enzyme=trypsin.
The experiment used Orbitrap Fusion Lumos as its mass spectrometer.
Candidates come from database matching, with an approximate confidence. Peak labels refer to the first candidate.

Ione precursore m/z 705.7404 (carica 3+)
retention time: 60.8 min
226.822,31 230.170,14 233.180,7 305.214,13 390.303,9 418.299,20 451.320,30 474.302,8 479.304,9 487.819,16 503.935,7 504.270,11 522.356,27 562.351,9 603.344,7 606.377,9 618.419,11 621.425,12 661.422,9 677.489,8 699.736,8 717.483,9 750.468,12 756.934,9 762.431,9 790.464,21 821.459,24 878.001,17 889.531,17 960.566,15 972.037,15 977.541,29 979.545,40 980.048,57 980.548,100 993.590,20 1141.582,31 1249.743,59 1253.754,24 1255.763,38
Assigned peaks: {"intact tag": 305.214, "y4": 474.302, "b6-NH3²⁺": 479.304, "b6²⁺": 487.819, "y5": 603.344, "b3": 618.419, "prec-H2O³⁺": 699.736, "b4": 717.483, "b12²⁺": 756.934, "b13²⁺": 821.459, "b14²⁺": 878.001, "y11": 1141.582, "b9": 1255.763}
Candidate peptides:
* [+304.2071]-SILVTRPSPAGEELVSR: 0.90
Chemical formula: C86[13C]7H160N24[15N]2O29
Intensity explained: 25%
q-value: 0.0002
Precursor neutral mass: 2114.199 Da
Order not fixed by the main ion series: S1-L3, T5-R6, P7-P9, A10-E12, V15-R17
Further peaks fit a co-eluting peptide: [+304.2071]-LGSVEVAK[+304.2071] [z=2] - y1 451.320, y2 522.356, b3 562.351, y3 621.425, b4 661.422, y4 750.468, b5 790.464, b6 889.531, b7 960.566, y7 993.590